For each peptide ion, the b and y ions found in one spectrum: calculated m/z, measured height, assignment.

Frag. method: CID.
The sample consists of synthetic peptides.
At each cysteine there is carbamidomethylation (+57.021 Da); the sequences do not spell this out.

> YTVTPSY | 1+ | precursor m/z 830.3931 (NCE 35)
265.118  2 b2
269.113  6 y2
366.166  100 y3
465.234  21 b4
467.214  23 y4
562.287  2 b5
566.282  3 y5
649.319  12 b6
667.330  3 y6

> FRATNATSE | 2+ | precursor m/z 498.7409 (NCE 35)
148.060  9 y1
235.092  51 y2
304.177  5 b2
336.140  15 y3
375.214  9 b3
381.698  7 b7 2+
407.177  26 y4
425.207  26 y8 2+
476.262  24 b4
521.220  2 y5
590.305  10 b5
622.268  2 y6
661.342  29 b6
693.305  6 y7
762.389  100 b7
849.406  50 y8

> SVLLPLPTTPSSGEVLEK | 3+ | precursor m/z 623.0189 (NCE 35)
187.108  10 b2
300.192  25 b3
413.276  35 b4
473.248  13 y9 2+
488.308  2 y4
510.329  8 b5
523.772  3 y10 2+
674.372  2 y6
720.465  19 b7
727.891  100 y14 2+
784.432  21 y15 2+
821.513  3 b8
840.975  86 y16 2+
922.561  5 b9
945.489  6 y9
1046.536  3 y10

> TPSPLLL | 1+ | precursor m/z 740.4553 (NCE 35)
245.186  5 y2
286.140  3 b3
383.193  8 b4
455.323  61 y4
496.277  24 b5
542.355  24 y5
609.361  100 b6
639.408  5 y6

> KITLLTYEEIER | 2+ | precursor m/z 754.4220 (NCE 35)
242.186  4 b2
304.162  2 y2
343.234  4 b3
417.246  8 y3
456.318  12 b4
546.288  11 y4
569.402  33 b5
583.309  2 y9 2+
633.832  1 y10 2+
667.366  1 b11 2+
670.450  11 b6
675.331  22 y5
690.374  9 y11 2+
833.513  8 b7
838.394  36 y6
939.442  100 y7
962.556  8 b8
1052.526  52 y8
1091.598  6 b9
1165.610  15 y9
1204.682  4 b10
1266.658  64 y10
1333.725  10 b11
1379.742  21 y11

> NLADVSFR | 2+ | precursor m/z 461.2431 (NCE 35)
228.134  33 b2
299.171  15 b3
322.187  4 y2
404.222  3 y7 2+
409.219  13 y3
414.198  6 b4
508.288  9 y4
513.267  7 b5
600.299  2 b6
623.315  36 y5
694.352  100 y6

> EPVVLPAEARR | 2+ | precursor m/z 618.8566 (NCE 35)
350.198  3 y6 2+
402.257  6 y3
406.741  10 y7 2+
425.239  2 b4
456.275  3 y8 2+
505.809  5 y9 2+
531.300  2 y4
538.324  6 b5
554.335  100 y10 2+
602.337  4 y5
699.390  15 y6
812.474  4 y7
835.456  2 b8
911.542  2 y8
1062.594  4 b10

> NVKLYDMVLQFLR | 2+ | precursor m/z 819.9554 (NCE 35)
288.203  5 y2
342.214  21 b3
435.271  31 y3
455.298  30 b4
563.330  40 y4
618.361  20 b5
676.414  52 y5
713.400  2 y11 2+
732.900  2 b12 2+
733.388  18 b6
762.934  18 y12 2+
775.482  32 y6
864.428  14 b7
906.523  35 y7
963.497  30 b8
1021.550  44 y8
1076.581  26 b9
1184.613  78 y9
1204.639  20 b10
1297.697  100 y10
1351.708  12 b11
1464.792  12 b12

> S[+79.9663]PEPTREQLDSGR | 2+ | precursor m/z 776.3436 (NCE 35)
319.172  13 y3
579.797  15 y10 2+
644.318  24 y11 2+
675.342  3 y6
692.844  100 y12 2+
748.303  3 b6
1118.488  1 b9
1233.515  4 b10

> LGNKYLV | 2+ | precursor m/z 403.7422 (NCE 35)
118.086  9 y1
171.113  9 b2
231.170  8 y2
285.156  2 b3
318.689  8 y5 2+
345.203  28 b6 2+
347.200  2 y6 2+
394.234  14 y3
413.251  5 b4
522.329  4 y4
576.314  15 b5
636.372  25 y5
689.398  100 b6
693.393  22 y6

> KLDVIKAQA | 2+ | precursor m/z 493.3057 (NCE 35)
218.114  5 y2
228.644  1 b4 2+
242.186  12 b2
289.151  6 y3
349.234  2 b6 2+
357.213  24 b3
372.716  2 y7 2+
384.753  4 b7 2+
417.246  28 y4
429.258  6 y8 2+
448.782  19 b8 2+
456.282  23 b4
530.330  37 y5
569.366  52 b5
629.398  41 y6
697.461  23 b6
744.425  100 y7
768.498  20 b7
857.509  81 y8

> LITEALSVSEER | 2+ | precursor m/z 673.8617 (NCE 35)
227.175  9 b2
304.162  11 y2
328.223  6 b3
353.672  8 y6 2+
410.214  3 y7 2+
433.204  31 y3
445.733  3 y8 2+
457.266  5 b4
510.254  20 y9 2+
520.236  100 y4
528.303  24 b5
560.778  31 y10 2+
617.320  13 y11 2+
619.305  67 y5
641.387  75 b6
706.337  83 y6
728.419  24 b7
819.421  47 y7
827.487  28 b8
890.458  22 y8
914.519  13 b9
1019.500  11 y9
1043.562  3 b10
1120.548  50 y10
1172.604  7 b11

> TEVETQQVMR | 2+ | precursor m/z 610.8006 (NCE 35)
175.119  5 y1
231.098  51 b2
306.159  35 y2
330.166  28 b3
331.176  4 y5 2+
381.700  4 y6 2+
405.228  23 y3
459.209  21 b4
495.755  72 y8 2+
533.286  35 y4
560.256  16 b5
661.345  32 y5
688.315  14 b6
762.393  60 y6
816.373  14 b7
891.435  77 y7
915.442  26 b8
990.504  100 y8
1046.482  25 b9